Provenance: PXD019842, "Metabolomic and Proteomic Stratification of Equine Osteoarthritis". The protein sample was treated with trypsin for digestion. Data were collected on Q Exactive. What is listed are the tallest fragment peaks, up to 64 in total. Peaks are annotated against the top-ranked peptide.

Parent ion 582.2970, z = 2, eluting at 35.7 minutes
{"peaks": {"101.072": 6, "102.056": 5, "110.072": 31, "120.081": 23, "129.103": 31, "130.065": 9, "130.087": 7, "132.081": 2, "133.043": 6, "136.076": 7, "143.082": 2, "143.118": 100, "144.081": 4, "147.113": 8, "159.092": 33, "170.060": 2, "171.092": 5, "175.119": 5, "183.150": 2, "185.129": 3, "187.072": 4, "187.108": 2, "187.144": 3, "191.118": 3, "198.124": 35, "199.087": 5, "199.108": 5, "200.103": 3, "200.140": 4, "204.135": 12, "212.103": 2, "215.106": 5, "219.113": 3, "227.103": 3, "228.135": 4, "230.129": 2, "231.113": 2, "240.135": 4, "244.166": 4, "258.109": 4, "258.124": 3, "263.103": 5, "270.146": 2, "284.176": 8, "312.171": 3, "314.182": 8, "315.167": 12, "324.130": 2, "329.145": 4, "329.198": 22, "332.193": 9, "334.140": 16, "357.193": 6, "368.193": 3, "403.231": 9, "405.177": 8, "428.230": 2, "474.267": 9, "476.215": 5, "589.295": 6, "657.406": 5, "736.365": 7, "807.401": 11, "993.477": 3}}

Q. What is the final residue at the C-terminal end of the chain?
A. K = lysine.

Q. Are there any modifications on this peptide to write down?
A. Reportable modification: yes; carbamidomethylation on the N-terminus.

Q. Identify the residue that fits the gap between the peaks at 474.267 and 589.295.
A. gap=115.028; residue=aspartate (D); residue mass=115.027

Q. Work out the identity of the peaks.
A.
147.113	y1 +K
204.135	y2 +G
332.193	y3 +Q
403.231	y4 +A
474.267	y5 +A
589.295	y6 +D
736.365	y7 +F
807.401	y8 +A
993.477	y9 +W
357.193	b2 +[Carbamidomethyl]-LW
428.230	b3 +A
129.103	y1-H2O
130.087	y1-NH3
187.108	y2-NH3
314.182	y3-H2O
315.167	y3-NH3
143.118	a1
329.198	a2
143.082	AA internal
187.072	DA internal
191.118	AF-CO internal
200.103	AQ internal
219.113	AF internal
230.129	WA-CO internal
258.109	DAA internal
258.124	WA internal
263.103	FD internal
334.140	AFD internal
405.177	AFDA internal
101.072	imm. Q
120.081	imm. F
159.092	imm. W

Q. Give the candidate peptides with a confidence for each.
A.
- [Carbamidomethyl]-LWAFDAAQGK (fairly confident)

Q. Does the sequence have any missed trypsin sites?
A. No missed cleavages.

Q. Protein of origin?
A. Inter-alpha-trypsin inhibitor (P04365), residues 78 to 87 (not unique: other genes encoding it, 1).

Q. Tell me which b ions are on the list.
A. b2 and b3.

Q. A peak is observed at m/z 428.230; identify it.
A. m/z 428.230 corresponds to b3, i.e. the first 3 residues (LWA), charge 1+.